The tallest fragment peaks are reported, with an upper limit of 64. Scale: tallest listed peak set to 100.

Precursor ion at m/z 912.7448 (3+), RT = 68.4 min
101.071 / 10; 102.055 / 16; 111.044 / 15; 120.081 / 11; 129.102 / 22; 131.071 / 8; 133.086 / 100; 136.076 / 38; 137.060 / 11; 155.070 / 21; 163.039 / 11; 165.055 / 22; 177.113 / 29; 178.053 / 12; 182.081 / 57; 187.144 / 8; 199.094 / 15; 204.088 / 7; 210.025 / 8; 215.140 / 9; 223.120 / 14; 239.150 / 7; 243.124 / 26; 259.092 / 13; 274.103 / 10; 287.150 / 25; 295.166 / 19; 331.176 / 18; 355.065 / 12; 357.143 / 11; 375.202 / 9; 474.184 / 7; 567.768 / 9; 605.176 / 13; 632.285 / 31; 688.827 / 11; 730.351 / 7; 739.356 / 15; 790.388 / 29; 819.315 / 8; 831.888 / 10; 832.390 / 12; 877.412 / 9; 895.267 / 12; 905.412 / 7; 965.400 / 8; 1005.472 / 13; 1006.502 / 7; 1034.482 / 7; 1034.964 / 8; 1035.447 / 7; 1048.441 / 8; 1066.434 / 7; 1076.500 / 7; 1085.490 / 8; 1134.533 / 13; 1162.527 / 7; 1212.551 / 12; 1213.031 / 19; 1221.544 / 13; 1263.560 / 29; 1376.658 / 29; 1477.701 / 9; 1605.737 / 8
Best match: GVENRAYSQEEITQGFEETGDTLY
Probability: 0.99
PTMs: none | Molecular formula: C117H174N30O46 | Monoisotopic mass: 2735.2198 Da | Intensity explained: 51% | Bond coverage: 13 of 23 | Measured neutral mass: 2735.213 Da
Peaks accounted for:
182.081  y1
295.166  y2
790.388  b7
877.412  b8
1005.472  b9
1134.533  b10
567.768  b10++
1263.560  b11
632.285  b11++
1376.658  b12
688.827  b12++
1477.701  b13
739.356  b13++
1605.737  b14
831.888  b15++
905.412  b16++
1034.482  b18++
1221.544  b22++
730.351  b13-H2O++
1212.551  b22-H2O++
1213.031  b22-NH3++
129.102  a2
187.144  int(IT-CO)
215.140  int(IT)
259.092  int(EE)
274.103  int(TGD)
474.184  int(SQEE)
101.071  imm. Q
102.055  imm. E
120.081  imm. F
136.076  imm. Y
832.390  b15++ 13C

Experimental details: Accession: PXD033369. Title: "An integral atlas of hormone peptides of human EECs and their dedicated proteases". Sample: Homo sapiens. Sample details: genotype: CPE knockout. The peptides were analyzed without enzymatic digestion. Source instrument: Orbitrap Exploris 480.